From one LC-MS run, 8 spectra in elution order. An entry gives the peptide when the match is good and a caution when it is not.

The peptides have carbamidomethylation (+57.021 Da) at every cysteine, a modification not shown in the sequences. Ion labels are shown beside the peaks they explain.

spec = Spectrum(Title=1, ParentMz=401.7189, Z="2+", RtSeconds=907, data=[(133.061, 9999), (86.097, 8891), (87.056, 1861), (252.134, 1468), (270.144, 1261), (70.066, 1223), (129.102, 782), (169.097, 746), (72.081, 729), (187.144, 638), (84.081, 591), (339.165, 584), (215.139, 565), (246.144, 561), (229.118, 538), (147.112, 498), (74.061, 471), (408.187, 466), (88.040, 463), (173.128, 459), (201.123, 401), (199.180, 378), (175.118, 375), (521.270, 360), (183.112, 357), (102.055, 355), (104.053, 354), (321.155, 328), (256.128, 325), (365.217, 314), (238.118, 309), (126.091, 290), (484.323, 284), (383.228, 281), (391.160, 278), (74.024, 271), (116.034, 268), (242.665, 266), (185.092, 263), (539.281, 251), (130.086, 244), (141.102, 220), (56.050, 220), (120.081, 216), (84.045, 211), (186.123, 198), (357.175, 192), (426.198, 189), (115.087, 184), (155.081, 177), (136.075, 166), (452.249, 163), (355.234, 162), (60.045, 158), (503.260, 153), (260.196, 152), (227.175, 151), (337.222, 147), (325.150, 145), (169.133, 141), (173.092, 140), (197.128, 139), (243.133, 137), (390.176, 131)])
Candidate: unidentified

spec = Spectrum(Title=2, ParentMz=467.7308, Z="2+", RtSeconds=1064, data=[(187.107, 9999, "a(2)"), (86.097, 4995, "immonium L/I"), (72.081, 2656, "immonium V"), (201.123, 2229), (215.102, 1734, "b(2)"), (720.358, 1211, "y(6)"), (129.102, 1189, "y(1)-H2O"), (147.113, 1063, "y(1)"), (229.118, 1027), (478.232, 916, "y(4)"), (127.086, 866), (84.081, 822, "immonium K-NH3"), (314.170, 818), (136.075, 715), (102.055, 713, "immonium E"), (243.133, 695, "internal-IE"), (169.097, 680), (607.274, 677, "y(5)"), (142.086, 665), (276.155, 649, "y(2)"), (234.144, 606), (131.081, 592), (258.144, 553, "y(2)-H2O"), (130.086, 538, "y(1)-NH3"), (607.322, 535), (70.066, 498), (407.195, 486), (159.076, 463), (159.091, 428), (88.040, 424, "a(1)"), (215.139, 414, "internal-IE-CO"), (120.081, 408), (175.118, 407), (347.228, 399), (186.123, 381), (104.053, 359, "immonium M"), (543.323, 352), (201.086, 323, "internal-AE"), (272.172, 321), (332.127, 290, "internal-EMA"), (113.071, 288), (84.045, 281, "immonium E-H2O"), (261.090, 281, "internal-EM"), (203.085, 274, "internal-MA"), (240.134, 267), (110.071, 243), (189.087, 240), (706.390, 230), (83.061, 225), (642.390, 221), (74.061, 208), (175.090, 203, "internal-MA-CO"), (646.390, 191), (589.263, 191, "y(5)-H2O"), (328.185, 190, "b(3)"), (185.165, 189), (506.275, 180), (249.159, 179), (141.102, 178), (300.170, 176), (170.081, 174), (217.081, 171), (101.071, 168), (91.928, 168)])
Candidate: DVIEMAEK
Confidence: 40%
Could also be: DVLEMAEK - 40%
The sequence fits with Ile and with Leu.

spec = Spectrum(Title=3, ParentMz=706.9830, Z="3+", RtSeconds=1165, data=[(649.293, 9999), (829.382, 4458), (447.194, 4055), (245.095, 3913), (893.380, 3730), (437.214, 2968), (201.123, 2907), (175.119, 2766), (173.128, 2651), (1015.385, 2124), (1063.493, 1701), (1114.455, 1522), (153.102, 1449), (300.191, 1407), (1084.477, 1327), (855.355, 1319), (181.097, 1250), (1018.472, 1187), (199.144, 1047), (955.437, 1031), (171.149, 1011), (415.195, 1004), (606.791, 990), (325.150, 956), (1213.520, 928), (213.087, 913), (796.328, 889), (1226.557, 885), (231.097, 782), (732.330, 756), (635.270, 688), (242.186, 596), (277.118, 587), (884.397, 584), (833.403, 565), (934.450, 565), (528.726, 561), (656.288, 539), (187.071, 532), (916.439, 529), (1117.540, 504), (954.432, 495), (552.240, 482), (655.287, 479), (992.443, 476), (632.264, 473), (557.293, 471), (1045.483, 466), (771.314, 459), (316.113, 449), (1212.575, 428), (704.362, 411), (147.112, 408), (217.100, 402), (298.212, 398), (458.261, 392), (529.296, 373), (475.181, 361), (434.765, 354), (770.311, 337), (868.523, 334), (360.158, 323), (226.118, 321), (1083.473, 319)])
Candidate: no reliable match

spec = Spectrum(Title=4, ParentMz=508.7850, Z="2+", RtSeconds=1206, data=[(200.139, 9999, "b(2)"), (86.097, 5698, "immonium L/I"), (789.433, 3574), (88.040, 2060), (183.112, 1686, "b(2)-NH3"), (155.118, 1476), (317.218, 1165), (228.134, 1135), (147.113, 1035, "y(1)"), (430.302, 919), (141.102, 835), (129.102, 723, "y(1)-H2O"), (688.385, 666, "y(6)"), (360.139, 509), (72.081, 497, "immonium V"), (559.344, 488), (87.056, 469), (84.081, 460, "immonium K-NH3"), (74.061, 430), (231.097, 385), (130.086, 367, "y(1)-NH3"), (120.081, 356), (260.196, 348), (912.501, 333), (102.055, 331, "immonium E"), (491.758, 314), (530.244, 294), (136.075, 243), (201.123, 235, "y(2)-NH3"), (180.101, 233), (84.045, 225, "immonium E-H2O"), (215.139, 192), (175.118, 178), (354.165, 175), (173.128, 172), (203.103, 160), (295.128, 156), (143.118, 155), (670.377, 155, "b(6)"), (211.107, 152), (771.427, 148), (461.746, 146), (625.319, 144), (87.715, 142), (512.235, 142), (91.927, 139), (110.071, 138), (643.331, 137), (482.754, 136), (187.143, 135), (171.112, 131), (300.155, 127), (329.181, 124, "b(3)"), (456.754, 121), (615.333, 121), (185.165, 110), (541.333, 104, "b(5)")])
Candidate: AKEVLEEAK
Confidence: 50%
Could also be: EKAEELGIK - 10%; TLNEIEIGK - 5%
Another sequence also explains some of the peaks.

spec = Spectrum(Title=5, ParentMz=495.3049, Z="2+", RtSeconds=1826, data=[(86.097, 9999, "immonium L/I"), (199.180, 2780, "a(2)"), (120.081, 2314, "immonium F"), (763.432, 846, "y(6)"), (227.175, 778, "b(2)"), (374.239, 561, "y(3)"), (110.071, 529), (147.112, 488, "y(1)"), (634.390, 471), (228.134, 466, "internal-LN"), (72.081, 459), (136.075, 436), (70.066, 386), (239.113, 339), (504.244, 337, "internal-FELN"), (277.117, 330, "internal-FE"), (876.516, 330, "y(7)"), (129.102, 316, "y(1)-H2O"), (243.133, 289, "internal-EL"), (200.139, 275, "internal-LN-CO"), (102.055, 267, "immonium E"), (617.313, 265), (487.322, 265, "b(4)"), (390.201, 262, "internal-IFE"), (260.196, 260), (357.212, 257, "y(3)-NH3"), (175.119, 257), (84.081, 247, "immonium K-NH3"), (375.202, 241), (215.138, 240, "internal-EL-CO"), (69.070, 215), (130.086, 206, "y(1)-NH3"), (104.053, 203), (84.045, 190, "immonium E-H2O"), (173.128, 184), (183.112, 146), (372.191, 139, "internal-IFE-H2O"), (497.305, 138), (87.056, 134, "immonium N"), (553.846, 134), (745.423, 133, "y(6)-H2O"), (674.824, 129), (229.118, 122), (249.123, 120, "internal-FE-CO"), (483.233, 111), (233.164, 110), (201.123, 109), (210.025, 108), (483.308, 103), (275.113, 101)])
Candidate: IIIFELNK
Confidence: 70%

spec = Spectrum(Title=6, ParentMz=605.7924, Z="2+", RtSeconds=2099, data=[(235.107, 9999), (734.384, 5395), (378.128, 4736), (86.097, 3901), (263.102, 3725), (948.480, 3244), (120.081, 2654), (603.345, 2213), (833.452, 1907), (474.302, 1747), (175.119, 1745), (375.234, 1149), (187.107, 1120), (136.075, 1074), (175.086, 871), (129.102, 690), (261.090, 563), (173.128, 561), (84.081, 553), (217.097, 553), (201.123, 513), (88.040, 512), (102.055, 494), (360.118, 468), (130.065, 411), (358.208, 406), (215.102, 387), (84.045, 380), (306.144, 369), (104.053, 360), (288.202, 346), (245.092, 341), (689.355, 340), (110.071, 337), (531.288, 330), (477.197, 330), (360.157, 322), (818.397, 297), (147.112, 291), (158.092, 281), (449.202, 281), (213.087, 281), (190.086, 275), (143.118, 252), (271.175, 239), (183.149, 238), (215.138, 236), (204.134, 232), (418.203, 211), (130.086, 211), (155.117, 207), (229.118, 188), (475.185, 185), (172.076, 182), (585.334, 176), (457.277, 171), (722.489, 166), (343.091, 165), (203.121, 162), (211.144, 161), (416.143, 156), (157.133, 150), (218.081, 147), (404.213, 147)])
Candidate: not identified

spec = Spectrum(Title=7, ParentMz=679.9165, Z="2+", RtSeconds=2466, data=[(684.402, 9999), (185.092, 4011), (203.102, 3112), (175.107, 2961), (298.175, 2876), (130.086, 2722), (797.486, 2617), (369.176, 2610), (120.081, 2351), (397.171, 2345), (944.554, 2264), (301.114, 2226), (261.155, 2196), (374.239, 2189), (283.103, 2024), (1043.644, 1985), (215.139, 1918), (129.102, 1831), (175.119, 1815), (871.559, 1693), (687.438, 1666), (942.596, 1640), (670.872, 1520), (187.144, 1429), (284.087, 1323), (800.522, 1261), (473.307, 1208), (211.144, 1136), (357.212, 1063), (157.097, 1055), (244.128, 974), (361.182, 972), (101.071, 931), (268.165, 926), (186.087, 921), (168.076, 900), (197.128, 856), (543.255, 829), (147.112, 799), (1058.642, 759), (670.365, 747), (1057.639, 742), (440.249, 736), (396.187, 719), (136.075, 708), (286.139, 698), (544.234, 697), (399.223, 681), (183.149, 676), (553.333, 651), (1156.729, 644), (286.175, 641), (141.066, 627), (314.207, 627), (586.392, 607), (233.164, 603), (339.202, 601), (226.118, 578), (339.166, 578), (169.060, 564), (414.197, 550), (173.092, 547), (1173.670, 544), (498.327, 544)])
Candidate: no peptide assigned
Part of the spectrum fits: QGDLFIPLIGER (2+), giving y(1) 175.119, b(2) 186.087, b(3) 301.114, y(3) 361.182, b(4) 414.197, y(6) 684.402, y(7) 797.486, y(8) 944.554, y(9) 1057.639

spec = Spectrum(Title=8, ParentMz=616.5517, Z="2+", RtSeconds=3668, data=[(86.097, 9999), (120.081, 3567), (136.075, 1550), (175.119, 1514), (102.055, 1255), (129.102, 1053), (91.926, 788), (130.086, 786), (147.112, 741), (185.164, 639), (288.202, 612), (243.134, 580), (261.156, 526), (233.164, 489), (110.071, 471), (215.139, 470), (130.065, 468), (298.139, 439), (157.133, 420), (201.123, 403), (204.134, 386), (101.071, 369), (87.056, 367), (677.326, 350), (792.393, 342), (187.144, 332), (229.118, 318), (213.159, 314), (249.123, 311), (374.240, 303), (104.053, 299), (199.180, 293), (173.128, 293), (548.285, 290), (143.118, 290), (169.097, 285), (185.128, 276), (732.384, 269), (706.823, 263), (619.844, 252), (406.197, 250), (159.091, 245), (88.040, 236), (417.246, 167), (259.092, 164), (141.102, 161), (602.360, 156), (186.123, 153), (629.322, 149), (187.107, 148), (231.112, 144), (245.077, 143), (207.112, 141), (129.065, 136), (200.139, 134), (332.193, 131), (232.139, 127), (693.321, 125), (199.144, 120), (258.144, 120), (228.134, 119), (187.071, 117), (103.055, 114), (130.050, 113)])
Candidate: not identified

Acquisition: Conditions of this sample: organism: SEM1b microbial consortium (Ruminiclostridium thermocellum, Coprothermobacter proteolyticus, Methanothermobacter thermautotrophicus and others); material: cells from culture; medium: spruce cellulose medium; time: 18 h. Proteins were proteolysed with trypsin. Instrument = Q Exactive; fragmentation = HCD.